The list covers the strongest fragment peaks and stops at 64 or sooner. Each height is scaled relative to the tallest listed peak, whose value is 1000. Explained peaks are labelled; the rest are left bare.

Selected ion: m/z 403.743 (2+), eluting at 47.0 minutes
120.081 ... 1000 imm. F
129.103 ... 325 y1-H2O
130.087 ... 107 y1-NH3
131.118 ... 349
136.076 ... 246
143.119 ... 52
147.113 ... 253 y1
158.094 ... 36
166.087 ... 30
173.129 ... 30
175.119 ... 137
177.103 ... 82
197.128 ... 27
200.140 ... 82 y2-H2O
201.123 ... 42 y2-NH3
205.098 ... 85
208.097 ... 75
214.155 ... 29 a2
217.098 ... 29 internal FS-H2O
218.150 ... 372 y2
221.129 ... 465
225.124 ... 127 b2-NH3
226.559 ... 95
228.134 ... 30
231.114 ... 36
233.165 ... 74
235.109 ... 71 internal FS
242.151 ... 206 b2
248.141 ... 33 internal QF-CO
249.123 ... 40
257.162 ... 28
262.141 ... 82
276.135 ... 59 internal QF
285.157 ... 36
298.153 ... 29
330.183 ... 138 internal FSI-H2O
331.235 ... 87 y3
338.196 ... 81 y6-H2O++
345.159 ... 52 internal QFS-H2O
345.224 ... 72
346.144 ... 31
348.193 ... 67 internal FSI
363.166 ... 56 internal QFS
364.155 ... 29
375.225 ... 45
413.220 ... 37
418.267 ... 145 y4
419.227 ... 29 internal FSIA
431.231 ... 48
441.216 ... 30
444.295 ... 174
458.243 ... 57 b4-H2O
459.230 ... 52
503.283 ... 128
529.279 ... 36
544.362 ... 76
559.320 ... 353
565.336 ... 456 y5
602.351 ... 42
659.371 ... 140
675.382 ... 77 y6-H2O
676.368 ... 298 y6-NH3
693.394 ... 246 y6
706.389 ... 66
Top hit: IQFSIAK (99%)
Modifications: none; Chemical formula: C38H63N9O10; Monoisotopic mass: 805.4698 Da; Intensity explained: 57%; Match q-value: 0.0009; Species: Fervidobacterium pennivorans; Measured neutral mass: 805.471 Da

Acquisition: The sample was sourced from Fervidobacterium pennivorans DSM 9078. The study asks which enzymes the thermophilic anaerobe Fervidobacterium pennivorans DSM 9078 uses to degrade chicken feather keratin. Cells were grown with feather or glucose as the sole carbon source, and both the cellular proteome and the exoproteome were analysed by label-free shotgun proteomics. Experimental condition: strain: DSM 9078; genome: CP003260. Digestion protease: trypsin. Acquisition was done on Orbitrap Exploris 480.